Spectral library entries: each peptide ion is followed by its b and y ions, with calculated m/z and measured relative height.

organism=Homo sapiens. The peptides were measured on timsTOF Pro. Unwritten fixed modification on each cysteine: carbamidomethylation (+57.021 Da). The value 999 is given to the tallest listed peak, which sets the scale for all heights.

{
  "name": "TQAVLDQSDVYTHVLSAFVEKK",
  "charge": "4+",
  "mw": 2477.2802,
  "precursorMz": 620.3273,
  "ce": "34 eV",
  "mz_values": [301.151, 503.319, 760.927, 808.456, 921.540, 958.448, 983.499, 1020.609],
  "intensity_values": [605, 681, 999, 394, 424, 583, 818, 431],
  "ann": ["b3", "y4", "y13 2+", "y7", "y8", "b9", "y17 2+", "y9"]
}

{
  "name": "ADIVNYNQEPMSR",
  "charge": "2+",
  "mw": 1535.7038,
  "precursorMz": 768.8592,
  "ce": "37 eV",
  "mz_values": [399.224, 490.244, 513.267, 619.287, 747.345, 861.388, 1024.452, 1138.495],
  "intensity_values": [674, 999, 484, 825, 484, 182, 159, 424],
  "ann": ["b4", "y4", "b5", "y5", "y6", "y7", "y8", "y9"]
}

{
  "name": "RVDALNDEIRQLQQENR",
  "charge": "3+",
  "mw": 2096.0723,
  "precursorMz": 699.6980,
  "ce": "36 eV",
  "mz_values": [335.188, 442.241, 657.350, 674.322, 776.416, 784.395, 787.406, 863.945, 913.437, 915.464, 921.459, 970.993],
  "intensity_values": [95, 715, 999, 358, 768, 137, 778, 704, 337, 757, 852, 652],
  "ann": ["b6 2+", "b4", "y10 2+", "y5", "b13 2+", "b7", "y6", "y14 2+", "b8", "y7", "y15 2+", "y16 2+"]
}

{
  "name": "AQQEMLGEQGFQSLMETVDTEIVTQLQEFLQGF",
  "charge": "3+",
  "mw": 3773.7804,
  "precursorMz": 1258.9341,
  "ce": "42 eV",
  "mz_values": [351.166, 464.250, 588.245, 611.319, 701.329, 740.361, 758.350, 868.420, 887.393, 981.504, 1109.563, 1347.600, 1422.763],
  "intensity_values": [644, 999, 333, 301, 354, 381, 236, 242, 440, 247, 322, 161, 215],
  "ann": ["y3", "y4", "b5", "y5", "b6", "y6", "b7", "y7", "b8", "y8", "y9", "b12", "y12"]
}

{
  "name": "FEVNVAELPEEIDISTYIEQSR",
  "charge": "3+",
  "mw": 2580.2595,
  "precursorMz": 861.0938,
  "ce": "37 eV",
  "mz_values": [262.151, 277.118, 376.187, 390.210, 490.230, 519.252, 548.785, 589.298, 632.336, 660.335, 789.378, 795.400, 840.410, 896.447, 896.952, 902.462, 983.479, 1096.563, 1211.590, 1485.711],
  "intensity_values": [680, 555, 250, 694, 312, 444, 728, 465, 416, 506, 479, 486, 756, 423, 555, 999, 555, 278, 319, 173],
  "ann": ["y2", "b2", "b3", "y3", "b4", "y4", "y9 2+", "b5", "y5", "b6", "b7", "y6", "y14 2+", "y7", "y15 2+", "b8", "y8", "y9", "y10", "b13"]
}

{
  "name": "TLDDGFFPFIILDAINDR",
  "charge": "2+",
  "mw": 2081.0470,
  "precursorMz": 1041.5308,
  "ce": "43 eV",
  "mz_values": [404.189, 502.214, 517.273, 588.310, 649.283, 703.337, 796.351, 816.421, 893.404, 929.505, 1042.589, 1153.556, 1189.658, 1266.641, 1286.710],
  "intensity_values": [999, 932, 366, 466, 346, 686, 566, 666, 453, 253, 566, 266, 320, 386, 486],
  "ann": ["y3", "b5", "y4", "y5", "b6", "y6", "b7", "y7", "b8", "y8", "y9", "b10", "y10", "b11", "y11"]
}

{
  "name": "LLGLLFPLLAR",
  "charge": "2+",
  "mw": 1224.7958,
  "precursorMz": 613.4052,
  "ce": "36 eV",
  "mz_values": [227.175, 246.156, 284.197, 397.281, 472.324, 510.365, 569.377, 716.445, 754.486, 829.529, 942.614, 999.635, 1112.719],
  "intensity_values": [199, 180, 289, 258, 188, 87, 991, 999, 188, 491, 168, 559, 109],
  "ann": ["b2", "y2", "b3", "b4", "y4", "b5", "y5", "y6", "b7", "y7", "y8", "y9", "y10"]
}

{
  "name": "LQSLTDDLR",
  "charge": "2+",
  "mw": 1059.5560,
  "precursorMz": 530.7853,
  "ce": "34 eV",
  "mz_values": [288.203, 403.230, 619.305, 732.389, 819.421, 947.479],
  "intensity_values": [999, 556, 855, 587, 876, 608],
  "ann": ["y2", "y3", "y5", "y6", "y7", "y8"]
}

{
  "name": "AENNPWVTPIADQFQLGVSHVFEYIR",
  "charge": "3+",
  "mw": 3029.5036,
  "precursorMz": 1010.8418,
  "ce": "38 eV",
  "mz_values": [429.173, 526.226, 603.817, 811.373, 912.421, 963.505, 1011.526, 1060.052, 1110.576, 1160.110, 1301.676],
  "intensity_values": [999, 396, 974, 223, 685, 479, 528, 660, 595, 710, 528],
  "ann": ["b4", "b5", "y10 2+", "b7", "b8", "y7", "y17 2+", "y18 2+", "y19 2+", "y20 2+", "y22 2+"]
}

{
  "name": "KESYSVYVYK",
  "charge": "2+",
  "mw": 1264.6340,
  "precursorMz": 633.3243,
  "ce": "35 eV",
  "mz_values": [310.176, 345.177, 409.245, 508.240, 572.308, 595.272, 671.376, 694.341, 758.408, 857.404, 921.472, 956.472, 1008.504, 1119.536, 1137.546],
  "intensity_values": [999, 157, 304, 207, 478, 30, 247, 585, 284, 247, 30, 204, 862, 394, 207],
  "ann": ["y2", "b3", "y3", "b4", "y4", "b5", "y5", "b6", "y6", "b7", "y7", "b8", "y8", "b9", "y9"]
}

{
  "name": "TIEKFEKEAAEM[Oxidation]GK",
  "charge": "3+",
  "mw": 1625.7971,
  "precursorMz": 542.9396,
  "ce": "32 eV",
  "mz_values": [215.139, 344.182, 351.170, 438.745, 440.216, 472.277, 480.212, 503.266, 538.785, 551.249, 578.271, 619.345, 622.286, 642.319, 706.840, 748.388, 751.329, 763.382, 876.483, 879.424, 1008.467, 1155.535],
  "intensity_values": [248, 386, 296, 406, 256, 353, 345, 410, 382, 715, 309, 345, 999, 353, 483, 97, 394, 292, 146, 309, 459, 179],
  "ann": ["b2", "b3", "y3", "b7 2+", "y8 2+", "b4", "y4", "b8 2+", "b9 2+", "y5", "y10 2+", "b5", "y6", "y11 2+", "y12 2+", "b6", "y7", "y13 2+", "b7", "y8", "y9", "y10"]
}

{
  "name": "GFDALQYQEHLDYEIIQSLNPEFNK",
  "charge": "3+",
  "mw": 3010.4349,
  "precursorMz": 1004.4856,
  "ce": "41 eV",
  "mz_values": [261.156, 391.161, 504.245, 632.304, 634.320, 709.323, 748.362, 790.854, 795.367, 855.376, 861.446, 911.918, 923.426, 948.479, 968.460, 1076.005, 1076.537, 1189.621, 1190.576, 1431.748],
  "intensity_values": [719, 703, 584, 559, 669, 906, 432, 999, 339, 694, 635, 364, 517, 703, 703, 821, 610, 517, 914, 178],
  "ann": ["y2", "b4", "b5", "b6", "y5", "b12 2+", "y6", "b13 2+", "b7", "b14 2+", "y7", "b15 2+", "b8", "y8", "b16 2+", "b18 2+", "y9", "y10", "y19 2+", "y12"]
}

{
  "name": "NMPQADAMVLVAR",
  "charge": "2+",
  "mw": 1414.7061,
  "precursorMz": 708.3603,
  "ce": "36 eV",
  "mz_values": [343.143, 542.239, 557.377, 688.417, 759.455, 874.482, 945.519, 1170.630],
  "intensity_values": [999, 924, 945, 601, 559, 763, 333, 859],
  "ann": ["b3", "b5", "y5", "y6", "y7", "y8", "y9", "y11"]
}

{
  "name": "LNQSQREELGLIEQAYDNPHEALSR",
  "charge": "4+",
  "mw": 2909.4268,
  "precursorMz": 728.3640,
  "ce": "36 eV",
  "mz_values": [375.235, 405.217, 446.272, 462.238, 493.239, 519.752, 575.315, 578.291, 601.283, 634.833, 636.802, 700.831, 712.374, 727.385, 765.353, 809.426, 821.895, 923.469, 985.470, 1038.496, 1098.554, 1155.575, 1268.659, 1272.597],
  "intensity_values": [271, 374, 999, 458, 458, 454, 275, 565, 263, 808, 310, 382, 211, 287, 366, 338, 279, 307, 171, 239, 151, 203, 195, 127],
  "ann": ["y3", "y7 2+", "y4", "y8 2+", "b8 2+", "y9 2+", "y5", "b10 2+", "y10 2+", "b11 2+", "y11 2+", "y12 2+", "y6", "b6", "y13 2+", "y7", "y14 2+", "y8", "b8", "y9", "b9", "b10", "b11", "y11"]
}